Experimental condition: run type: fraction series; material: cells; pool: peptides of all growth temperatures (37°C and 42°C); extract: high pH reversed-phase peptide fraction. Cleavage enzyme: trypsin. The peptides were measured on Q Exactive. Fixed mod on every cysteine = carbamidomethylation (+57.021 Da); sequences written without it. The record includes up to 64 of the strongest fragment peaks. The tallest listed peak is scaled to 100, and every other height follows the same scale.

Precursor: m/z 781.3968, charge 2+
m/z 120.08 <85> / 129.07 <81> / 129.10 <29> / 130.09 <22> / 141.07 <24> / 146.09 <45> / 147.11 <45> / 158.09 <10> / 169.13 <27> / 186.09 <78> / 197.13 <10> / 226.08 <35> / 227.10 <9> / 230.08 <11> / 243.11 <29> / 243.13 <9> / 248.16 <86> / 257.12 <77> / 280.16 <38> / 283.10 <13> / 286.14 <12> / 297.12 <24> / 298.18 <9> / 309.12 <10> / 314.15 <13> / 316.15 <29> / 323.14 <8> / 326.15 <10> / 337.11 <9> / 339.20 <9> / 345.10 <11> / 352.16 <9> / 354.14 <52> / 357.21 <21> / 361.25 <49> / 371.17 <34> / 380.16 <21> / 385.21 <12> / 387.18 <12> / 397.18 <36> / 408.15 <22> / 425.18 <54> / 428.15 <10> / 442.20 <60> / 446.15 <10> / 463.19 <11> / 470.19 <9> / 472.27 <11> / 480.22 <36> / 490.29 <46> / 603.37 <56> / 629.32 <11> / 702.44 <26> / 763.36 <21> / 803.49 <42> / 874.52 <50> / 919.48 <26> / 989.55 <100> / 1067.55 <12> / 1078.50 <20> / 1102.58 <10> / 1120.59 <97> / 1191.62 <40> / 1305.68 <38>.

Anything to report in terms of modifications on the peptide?
No, none to report.

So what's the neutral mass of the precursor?
1560.779 Da [(m/z − 1.00728) × 2].

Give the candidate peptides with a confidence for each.
#1 AGQNAMDATVLEITK	very strong

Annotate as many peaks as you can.
129.07 -> b_2; 129.10 -> y_1-H2O; 130.09 -> y_1-NH3; 147.11 -> y_1; 158.09 -> internal GQ-CO; 186.09 -> internal GQ; 243.11 -> internal QN; 243.13 -> internal LE; 248.16 -> y_2; 257.12 -> b_3; 314.15 -> internal QNA; 354.14 -> b_4-NH3; 361.25 -> y_3; 371.17 -> b_4; 387.18 -> internal DATV; 425.18 -> b_5-NH3; 442.20 -> b_5; 472.27 -> y_4-H2O; 490.29 -> y_4; 603.37 -> y_5; 702.44 -> y_6; 803.49 -> y_7; 874.52 -> y_8; 989.55 -> y_9; 1102.58 -> y_10-H2O; 1120.59 -> y_10; 1191.62 -> y_11; 1305.68 -> y_12

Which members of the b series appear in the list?
b2, b3, b4 and b5.

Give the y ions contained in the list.
y1, y2, y3, y4, y5, y6, y7, y8, y9, y10, y11 and y12.

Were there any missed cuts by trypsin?
Missed cleavages: none.

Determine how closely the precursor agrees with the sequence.
Using the theoretical m/z of 781.3982, one obtains an error of -1.7 ppm.